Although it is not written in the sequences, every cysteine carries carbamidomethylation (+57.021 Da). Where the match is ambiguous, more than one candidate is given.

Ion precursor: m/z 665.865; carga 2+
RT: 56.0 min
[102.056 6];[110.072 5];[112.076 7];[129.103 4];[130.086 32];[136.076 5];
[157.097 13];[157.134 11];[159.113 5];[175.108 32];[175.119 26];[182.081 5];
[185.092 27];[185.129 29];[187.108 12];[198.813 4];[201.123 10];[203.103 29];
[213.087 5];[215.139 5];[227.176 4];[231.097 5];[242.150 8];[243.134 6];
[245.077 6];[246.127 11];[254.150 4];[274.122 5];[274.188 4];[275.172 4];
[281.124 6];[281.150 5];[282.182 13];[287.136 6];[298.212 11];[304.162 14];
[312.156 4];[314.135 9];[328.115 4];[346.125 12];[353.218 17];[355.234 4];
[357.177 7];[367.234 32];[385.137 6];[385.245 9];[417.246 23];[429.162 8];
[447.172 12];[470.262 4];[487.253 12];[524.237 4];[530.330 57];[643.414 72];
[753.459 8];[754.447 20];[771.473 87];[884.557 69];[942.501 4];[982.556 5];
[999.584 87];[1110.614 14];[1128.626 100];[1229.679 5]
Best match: TTEDLQILIER [0.99]
Chemical formula: C57H99N15O21
Source protein: Aldehyde-alcohol dehydrogenase (adhE, A0A0B7H3C5)
Neutral mass: 1329.715 Da
Annotated peaks: imm. E 102.06 | a2 175.11 | y1 175.12 | b2-H2O 185.09 | b2 203.10 | internal TE-H2O 213.09 | internal IE-CO 215.14 | internal IL 227.18 | internal TE 231.10 | internal LQ 242.15 | internal IE 243.13 | internal ED 245.08 | y2-NH3 287.14 | y2 304.16 | b3-H2O 314.14 | internal TED-H2O 328.12 | internal TED 346.13 | internal LQI 355.23 | internal DLQ 357.18 | y3 417.25 | b4-H2O 429.16 | b4 447.17 | internal DLQI 470.26 | y4 530.33 | y5 643.41 | y6-H2O 753.46 | y6-NH3 754.45 | y6 771.47 | y7 884.56 | y8-NH3 982.56 | y8 999.58 | y9-H2O 1110.61 | y9 1128.63 | y10 1229.68

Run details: Recorded for this sample: organism: Treponema phagedenis; material: cell pellet. Protease: trypsin. The instrument in this experiment was Q Exactive.